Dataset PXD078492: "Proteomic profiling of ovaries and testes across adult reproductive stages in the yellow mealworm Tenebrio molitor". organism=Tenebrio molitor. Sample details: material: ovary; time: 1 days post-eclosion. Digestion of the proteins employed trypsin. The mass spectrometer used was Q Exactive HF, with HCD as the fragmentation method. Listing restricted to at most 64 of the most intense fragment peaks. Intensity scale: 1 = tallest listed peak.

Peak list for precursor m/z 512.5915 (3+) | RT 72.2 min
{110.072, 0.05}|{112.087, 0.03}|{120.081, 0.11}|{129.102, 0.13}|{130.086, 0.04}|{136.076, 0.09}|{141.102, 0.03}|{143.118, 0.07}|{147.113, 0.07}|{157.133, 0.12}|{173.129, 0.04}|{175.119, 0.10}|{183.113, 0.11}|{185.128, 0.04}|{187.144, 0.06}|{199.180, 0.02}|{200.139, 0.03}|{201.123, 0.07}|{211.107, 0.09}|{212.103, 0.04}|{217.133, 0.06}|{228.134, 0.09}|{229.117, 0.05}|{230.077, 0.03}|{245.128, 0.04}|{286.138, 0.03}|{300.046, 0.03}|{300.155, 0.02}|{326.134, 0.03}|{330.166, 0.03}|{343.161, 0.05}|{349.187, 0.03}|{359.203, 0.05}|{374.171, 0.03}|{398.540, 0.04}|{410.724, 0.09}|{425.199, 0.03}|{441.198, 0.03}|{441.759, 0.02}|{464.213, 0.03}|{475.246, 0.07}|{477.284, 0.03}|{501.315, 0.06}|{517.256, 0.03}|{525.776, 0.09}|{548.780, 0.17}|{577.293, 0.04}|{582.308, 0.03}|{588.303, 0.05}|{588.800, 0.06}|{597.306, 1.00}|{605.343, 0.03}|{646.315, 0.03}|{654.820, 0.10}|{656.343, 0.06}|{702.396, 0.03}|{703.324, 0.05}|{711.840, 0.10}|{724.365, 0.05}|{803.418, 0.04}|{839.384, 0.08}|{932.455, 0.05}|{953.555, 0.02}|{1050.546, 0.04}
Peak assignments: 597.31 [y10^2+]; 548.78 [y9^2+]; 120.08 [F immonium]; 654.82 [y11^2+]; 175.12 [y1]; 711.84 [y12^2+]; 228.13 [b2]; 211.11 [b2-NH3]; 410.72 [y7^2+]; 475.25 [y8^2+]; 588.80 [y10-H2O^2+ iso1]; 656.34 [y6-NH3]; 217.13 [int(PF-CO)]; 359.20 [y3]; 588.30 [y10-H2O^2+]; 343.16 [b3]; 932.46 [y8-NH3]; 703.32 [y12-NH3^2+]; 803.42 [y7-NH3]; 245.13 [int(PF)]; 398.54 [y10^3+]; 230.08 [int(ND)]; 200.14 [a2]; 326.13 [b3-NH3]; 374.17 [int(PFE)]; 112.09 [R-NH3 immonium]
Match: LNDPFEFSARPSR
Match confidence: high, 99%
Modified residues: none
Elemental formula: C68H102N20O21
Monoisotopic mass: 1534.7528 Da
Matched intensity: 59%
Bond coverage: 8 of 12
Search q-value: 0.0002
From protein: Uncharacterized protein (GEV33_004756, A0A8J6HFV5)
Species: Tenebrio molitor
Order not shown by the fragments: F7-R10, P11-S12